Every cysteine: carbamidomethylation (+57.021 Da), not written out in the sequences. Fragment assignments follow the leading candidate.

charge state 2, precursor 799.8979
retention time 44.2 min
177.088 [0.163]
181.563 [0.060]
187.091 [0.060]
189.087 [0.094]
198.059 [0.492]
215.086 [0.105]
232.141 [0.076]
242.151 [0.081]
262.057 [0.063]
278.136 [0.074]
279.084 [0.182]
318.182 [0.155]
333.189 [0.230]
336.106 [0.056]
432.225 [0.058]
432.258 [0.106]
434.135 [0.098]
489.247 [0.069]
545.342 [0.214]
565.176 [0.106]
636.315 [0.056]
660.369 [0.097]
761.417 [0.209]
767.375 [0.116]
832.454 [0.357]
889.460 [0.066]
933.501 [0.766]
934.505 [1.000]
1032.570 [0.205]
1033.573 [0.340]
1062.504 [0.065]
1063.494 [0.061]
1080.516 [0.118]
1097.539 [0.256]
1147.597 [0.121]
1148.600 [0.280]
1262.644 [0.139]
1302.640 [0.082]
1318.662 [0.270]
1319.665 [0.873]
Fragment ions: 177.088 is y2, 278.136 is y3, 318.182 is b2, 432.225 is b3, 489.247 is b4, 636.315 is b5, 1080.516 is b10, 1062.504 is b10-H2O, 1063.494 is b10-NH3
Proposed peptide: FK(ac)NGFQTGSAK(ac)ATSA
Confidence in the match: 40%
Neutral mass: 1597.781 Da

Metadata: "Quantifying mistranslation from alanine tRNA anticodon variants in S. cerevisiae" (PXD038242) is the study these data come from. Organism(s): Saccharomyces cerevisiae. Bead-beating lysis, reduction/alkylation, LysC digestion (or Sulfo-NHS acetylation plus trypsin for Lys variants), C18 stage-tip desalting; C18 nanoLC 95-min gradient, Orbitrap Eclipse data-dependent HCD MS/MS. Conditions of this sample: material: cells; medium: medium lacking leucine and uracil. Digest: trypsin. Spectra were acquired by HCD fragmentation; the instrument was Orbitrap Eclipse.